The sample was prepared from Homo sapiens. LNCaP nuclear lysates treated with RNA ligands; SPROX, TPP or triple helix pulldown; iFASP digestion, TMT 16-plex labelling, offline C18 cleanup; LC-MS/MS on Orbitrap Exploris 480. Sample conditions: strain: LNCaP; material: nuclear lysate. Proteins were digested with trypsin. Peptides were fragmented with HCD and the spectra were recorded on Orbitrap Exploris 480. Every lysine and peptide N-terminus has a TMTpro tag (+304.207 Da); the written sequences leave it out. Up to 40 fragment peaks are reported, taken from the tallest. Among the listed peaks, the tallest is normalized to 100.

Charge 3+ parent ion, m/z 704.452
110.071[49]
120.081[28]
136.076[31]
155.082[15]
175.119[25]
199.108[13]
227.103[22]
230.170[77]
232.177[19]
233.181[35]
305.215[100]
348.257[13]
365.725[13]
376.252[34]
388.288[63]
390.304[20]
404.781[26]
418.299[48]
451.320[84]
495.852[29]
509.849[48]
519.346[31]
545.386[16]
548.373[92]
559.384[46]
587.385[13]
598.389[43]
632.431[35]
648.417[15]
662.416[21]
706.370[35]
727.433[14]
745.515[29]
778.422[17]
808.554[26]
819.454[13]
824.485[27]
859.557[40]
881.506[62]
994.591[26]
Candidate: AKPLVLGPEFK
Conf.: 99%
PTMs: only the fixed ones; Elemental formula: C82[13C]21H170N16[15N]6O23; Theoretical neutral mass: 2110.3336 Da; Explained intensity: 41%; Cleavages seen: 9 of 10; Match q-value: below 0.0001; Protein's organism: Homo sapiens; Measured neutral mass: 2110.334 Da; Order not fixed by the main ion series: P3-L4
Interpreted peaks:
305.215  intact tag
451.320  y1
881.506  y5
509.849  b4²⁺
559.384  b5²⁺
598.389  y2
376.252  b1
120.081  imm. F
824.485  y4
808.554  b2
404.781  b2²⁺
994.591  y6
727.433  y3
348.257  a1